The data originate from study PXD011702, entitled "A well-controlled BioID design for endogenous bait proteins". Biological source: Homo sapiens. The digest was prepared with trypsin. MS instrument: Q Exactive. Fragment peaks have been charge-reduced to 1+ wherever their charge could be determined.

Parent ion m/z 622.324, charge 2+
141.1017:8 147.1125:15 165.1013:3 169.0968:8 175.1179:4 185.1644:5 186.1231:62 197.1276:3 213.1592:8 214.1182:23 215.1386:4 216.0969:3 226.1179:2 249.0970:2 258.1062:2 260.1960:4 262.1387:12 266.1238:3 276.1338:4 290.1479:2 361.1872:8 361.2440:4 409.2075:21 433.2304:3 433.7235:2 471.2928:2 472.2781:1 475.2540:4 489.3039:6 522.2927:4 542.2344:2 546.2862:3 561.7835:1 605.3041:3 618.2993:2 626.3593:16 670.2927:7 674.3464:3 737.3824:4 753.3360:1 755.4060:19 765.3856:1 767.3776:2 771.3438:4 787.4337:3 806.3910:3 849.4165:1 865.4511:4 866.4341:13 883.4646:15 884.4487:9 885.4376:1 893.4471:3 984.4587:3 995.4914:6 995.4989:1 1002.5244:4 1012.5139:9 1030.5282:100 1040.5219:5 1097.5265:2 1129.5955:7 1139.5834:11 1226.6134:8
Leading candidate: NVFQEHQTLK
Reliability: 99%
Modifications: none
Chemical formula: C55H86N16O17
Explained intensity: 67%
Backbone bonds with an ion: 9 of 9
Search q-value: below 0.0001
Protein match: Src substrate cortactin (CTTN, Q14247)
Position in protein: 61-70
Taxon: Homo sapiens
Measured neutral mass: 1242.633 Da
Peptide ends: one end was not made by the enzyme
Order not shown by the fragments: none
Matched peaks:
mz,ion
1030.5282,y8
186.1231,a2
214.1182,b2
755.4060,y6
626.3593,y5
147.1125,y1
883.4646,y7
866.4341,y7-NH3
1012.5139,y8-H2O
361.1872,b3
1129.5955,y9
489.3039,y4
215.1386,internal TL
260.1960,y2
865.4511,y7-H2O
276.1338,internal FQ
361.2440,y3
737.3824,y6-H2O
433.2304,y7-H2O²⁺
266.1238,internal HQ
984.4587,b8
197.1276,internal TL-H2O
1097.5265,b9
433.7235,y7-NH3²⁺
471.2928,y4-H2O
258.1062,internal QE
542.2344,internal FQEH
472.2781,y4-NH3